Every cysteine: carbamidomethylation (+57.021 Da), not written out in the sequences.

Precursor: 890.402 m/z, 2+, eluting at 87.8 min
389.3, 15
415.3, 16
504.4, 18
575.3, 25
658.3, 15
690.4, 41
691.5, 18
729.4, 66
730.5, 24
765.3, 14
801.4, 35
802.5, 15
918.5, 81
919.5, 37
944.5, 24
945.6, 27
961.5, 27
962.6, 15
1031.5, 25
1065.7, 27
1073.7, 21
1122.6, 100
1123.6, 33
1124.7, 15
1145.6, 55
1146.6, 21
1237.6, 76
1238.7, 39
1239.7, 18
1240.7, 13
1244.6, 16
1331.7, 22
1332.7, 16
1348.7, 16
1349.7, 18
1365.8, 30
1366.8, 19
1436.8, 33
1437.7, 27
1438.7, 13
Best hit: SQQAQDGFVEDADLEK
Conf.: very high, 99%
Modified residues: none
Formula: C74H114N20O31
Monoisotopic mass: 1778.7959 Da
Cleavages seen: 11 of 15
Fragment ions: y3 = 389.3, b4 = 415.3, y4 = 504.4, y5 = 575.3, b6 = 658.3, y6 = 690.4, y6 isotope = 691.5, y7-H2O = 801.4, y7-H2O isotope = 802.5, y8 = 918.5, y8 isotope = 919.5, b9-NH3 = 944.5, b9 = 961.5, b9 isotope = 962.6, y9 = 1065.7, y10 = 1122.6, y10 isotope = 1123.6, y11 = 1237.6, y11 isotope = 1238.7, y12-NH3 = 1348.7, y12 = 1365.8, y12 isotope = 1366.8, y13 = 1436.8, y13 isotope = 1437.7

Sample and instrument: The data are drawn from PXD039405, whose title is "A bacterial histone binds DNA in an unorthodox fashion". The sample was digested using trypsin. Precursor fragmentation: CID. Fragment masses are of low resolution, good to about 0.5 m/z.